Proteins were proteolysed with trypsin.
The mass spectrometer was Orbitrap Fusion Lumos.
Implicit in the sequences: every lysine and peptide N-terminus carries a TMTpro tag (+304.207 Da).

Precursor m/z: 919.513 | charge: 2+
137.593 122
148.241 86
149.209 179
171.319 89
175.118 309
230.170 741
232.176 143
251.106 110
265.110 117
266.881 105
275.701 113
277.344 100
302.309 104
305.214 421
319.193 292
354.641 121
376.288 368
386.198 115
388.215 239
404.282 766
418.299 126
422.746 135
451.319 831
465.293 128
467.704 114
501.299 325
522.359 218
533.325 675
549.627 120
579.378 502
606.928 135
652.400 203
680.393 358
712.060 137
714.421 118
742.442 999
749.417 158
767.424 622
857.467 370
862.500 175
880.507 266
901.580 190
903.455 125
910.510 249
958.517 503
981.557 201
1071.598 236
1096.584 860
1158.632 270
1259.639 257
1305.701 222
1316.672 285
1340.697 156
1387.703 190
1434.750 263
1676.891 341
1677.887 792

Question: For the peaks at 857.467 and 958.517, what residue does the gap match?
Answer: For a gap of 101.050, the match is threonine (T), with residue mass 101.048.

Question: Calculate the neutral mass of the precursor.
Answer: The m/z less the proton mass (1.00728), all multiplied by 2, is 1837.011 Da.

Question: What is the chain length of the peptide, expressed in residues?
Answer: Length: 11 residues.

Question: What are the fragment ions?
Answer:
mz,ion
451.319,y1 +K
522.359,y2 +A
579.378,y3 +G
742.442,y4 +Y
857.467,y5 +D
958.517,y6 +T
1071.598,y7 +L
1158.632,y8 +S
1305.701,y9 +F
1434.750,y10 +E
404.282,b1 +V
533.325,b2 +E
680.393,b3 +F
767.424,b4 +S
880.507,b5 +L
981.557,b6 +T
1096.584,b7 +D
1259.639,b8 +Y
1316.672,b9 +G
1387.703,b10 +A
749.417,b4-H2O
862.500,b5-H2O
376.288,a1
652.400,a3
910.510,precursor-H2O^2
305.214,intact tag

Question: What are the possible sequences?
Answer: VEFSLTDYGAK
Certainty: 99%

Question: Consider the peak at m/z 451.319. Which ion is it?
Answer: At m/z 451.319: y1, corresponding to the last residue (K), charge 1+.

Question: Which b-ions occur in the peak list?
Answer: b1, b2, b3, b4, b5, b6, b7, b8, b9 and b10.